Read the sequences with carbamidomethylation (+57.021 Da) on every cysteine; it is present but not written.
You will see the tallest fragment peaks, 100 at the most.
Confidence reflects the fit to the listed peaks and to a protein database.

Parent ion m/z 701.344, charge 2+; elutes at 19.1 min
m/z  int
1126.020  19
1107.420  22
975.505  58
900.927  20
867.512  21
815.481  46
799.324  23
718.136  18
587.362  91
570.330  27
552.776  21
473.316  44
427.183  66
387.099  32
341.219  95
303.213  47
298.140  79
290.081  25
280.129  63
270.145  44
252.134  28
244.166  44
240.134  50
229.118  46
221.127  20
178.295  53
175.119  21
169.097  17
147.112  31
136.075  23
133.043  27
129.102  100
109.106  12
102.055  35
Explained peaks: immonium E = 102.06, y1-H2O = 129.10, immonium C(cam) = 133.04, y1 = 147.11, internal VE = 229.12, a3 = 270.15, b3-H2O = 280.13, internal EC = 290.08, b3 = 298.14, y2 = 303.21, b4 = 427.18, y4 = 473.32, y9++ = 552.78, y5-NH3 = 570.33, y5 = 587.36, y7 = 815.48, y8 = 975.51
Suggested sequence: (pyro)-QSVECDINGLRK
Confidence in the match: almost certain
PTMs: cyclisation to pyroglutamate on the N-terminus | Molecular formula: C57H96N18O21S | Share of listed intensity explained: 62% | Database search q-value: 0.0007 | Measured neutral mass: 1400.673 Da

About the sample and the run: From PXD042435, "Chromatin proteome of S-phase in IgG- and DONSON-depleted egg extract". The sample material stems from Xenopus laevis. Conditions of this sample: material: egg extract replicating chromatin; fraction: band 09. The digest was prepared with trypsin. Mass spectrometer: Orbitrap Fusion Lumos.